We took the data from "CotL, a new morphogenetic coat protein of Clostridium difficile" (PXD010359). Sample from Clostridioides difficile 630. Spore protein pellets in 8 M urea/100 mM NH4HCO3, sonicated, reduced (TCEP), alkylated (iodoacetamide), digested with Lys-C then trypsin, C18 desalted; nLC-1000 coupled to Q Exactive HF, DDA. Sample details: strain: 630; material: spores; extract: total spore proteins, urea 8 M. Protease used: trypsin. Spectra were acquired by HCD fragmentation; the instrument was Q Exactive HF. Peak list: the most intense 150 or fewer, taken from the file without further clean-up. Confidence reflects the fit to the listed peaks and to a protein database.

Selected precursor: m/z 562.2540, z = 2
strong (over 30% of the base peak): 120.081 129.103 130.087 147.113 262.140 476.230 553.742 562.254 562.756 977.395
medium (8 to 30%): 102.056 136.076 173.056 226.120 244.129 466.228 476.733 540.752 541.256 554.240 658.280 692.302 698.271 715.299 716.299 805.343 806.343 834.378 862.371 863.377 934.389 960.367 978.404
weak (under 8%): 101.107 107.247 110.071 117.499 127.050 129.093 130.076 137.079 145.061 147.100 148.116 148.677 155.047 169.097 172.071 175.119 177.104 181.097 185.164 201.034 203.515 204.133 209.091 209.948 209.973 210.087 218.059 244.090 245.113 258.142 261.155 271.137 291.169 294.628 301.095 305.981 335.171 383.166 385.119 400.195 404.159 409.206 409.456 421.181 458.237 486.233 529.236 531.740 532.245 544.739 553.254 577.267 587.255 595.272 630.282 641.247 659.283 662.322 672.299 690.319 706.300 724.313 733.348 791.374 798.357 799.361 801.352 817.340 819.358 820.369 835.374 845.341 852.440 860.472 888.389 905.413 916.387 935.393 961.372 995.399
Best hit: [Carbamyl]-EAREEGFDK
Reliability: 0.90
PTMs: carbamylation on the N-terminus
Calculated monoisotopic mass: 1122.4942 Da
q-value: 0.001
Source protein: Rubrerythrin (rbr, Q18A24)
Position in protein: 95-103
Observed mass: 1122.493 Da
Order not fixed by the main ion series: none
Annotation:
* 147.113 = y1+
* 262.140 = y2+
* 409.206 = y3+
* 466.228 = y4+
* 595.272 = y5+
* 724.313 = y6+
* 476.230 = y8++
* 173.056 = b1+
* 244.090 = b2+
* 400.195 = b3+
* 529.236 = b4+
* 658.280 = b5+
* 715.299 = b6+
* 862.371 = b7+
* 977.395 = b8+
* 129.103 = y1-H2O+
* 130.087 = y1-NH3+
* 244.129 = y2-H2O+
* 245.113 = y2-NH3+
* 577.267 = y5-H2O+
* 706.300 = y6-H2O+
* 383.166 = b3-NH3+
* 641.247 = b5-NH3+
* 698.271 = b6-NH3+
* 845.341 = b7-NH3+
* 960.367 = b8-NH3+
* 145.061 = a1+
* 630.282 = a5+
* 834.378 = a7+
* 553.254 = parent-H2O++
* 553.742 = parent-NH3++
* 562.254 = parent++
* 486.233 = int AREE
* 101.107 = imm(K)
* 102.056 = imm(E)
* 120.081 = imm(F)
* 148.116 = y1+ iso1
* 476.733 = y8++ iso1
* 554.240 = parent-NH3++ iso1
* 562.756 = parent++ iso1
* 659.283 = b5+ iso1
* 716.299 = b6+ iso1
* 863.377 = b7+ iso1
* 961.372 = b8-NH3+ iso1
* 978.404 = b8+ iso1